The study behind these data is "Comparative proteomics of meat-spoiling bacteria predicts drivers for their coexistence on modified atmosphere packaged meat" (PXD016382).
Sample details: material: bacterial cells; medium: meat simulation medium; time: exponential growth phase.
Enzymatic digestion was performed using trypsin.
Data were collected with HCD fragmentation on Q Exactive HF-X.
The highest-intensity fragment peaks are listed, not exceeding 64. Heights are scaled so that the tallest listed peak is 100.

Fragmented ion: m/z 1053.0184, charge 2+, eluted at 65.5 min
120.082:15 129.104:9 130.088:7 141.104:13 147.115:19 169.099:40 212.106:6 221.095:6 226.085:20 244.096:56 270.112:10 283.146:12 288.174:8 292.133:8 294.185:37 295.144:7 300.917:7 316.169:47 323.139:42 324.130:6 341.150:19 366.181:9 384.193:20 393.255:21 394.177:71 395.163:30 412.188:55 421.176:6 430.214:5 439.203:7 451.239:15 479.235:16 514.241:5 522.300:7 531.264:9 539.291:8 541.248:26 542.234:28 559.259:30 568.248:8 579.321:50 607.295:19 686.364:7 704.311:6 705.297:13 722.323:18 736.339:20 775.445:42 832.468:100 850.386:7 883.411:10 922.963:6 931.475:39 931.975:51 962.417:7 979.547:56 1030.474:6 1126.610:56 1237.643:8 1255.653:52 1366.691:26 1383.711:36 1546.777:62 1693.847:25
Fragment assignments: imm(F) (120.082), y1-H2O (129.104), y1-NH3 (130.088), internal-PA-CO (141.104), y1 (147.115), internal-PA (169.099), internal-NP (212.106), b2-H2O (226.085), b2 (244.096), internal-NPA (283.146), internal-YQ (292.133), y2 (294.185), internal-PAF (316.169), b3-H2O (323.139), b3 (341.150), a4 (384.193), y3 (393.255), b4-H2O (394.177), b4-NH3 (395.163), b4 (412.188), internal-YQE (421.176), internal-NPAF (430.214), internal-FYQ (439.203), internal-PAFY (479.235), y4 (522.300), a5 (531.264), b5-H2O (541.248), b5-NH3 (542.234), b5 (559.259), internal-FYQE (568.248), y5 (579.321), internal-PAFYQ (607.295), b6-H2O (704.311), b6-NH3 (705.297), b6 (722.323), internal-PAFYQE (736.339), y7 (775.445), y8 (832.468), b7 (850.386), y16-NH3++ (922.963), y16++ (931.475), y16++ 13C (931.975), y10 (1126.610), y11-H2O (1237.643), y11 (1255.653), y12-NH3 (1366.691), y12 (1383.711), y13 (1546.777), y14 (1693.847)
Candidates, best first:
* ENPAFYQEFFGPVGEVFK, probability 0.99
Modifications: none
Molecular formula: C102H137N21O28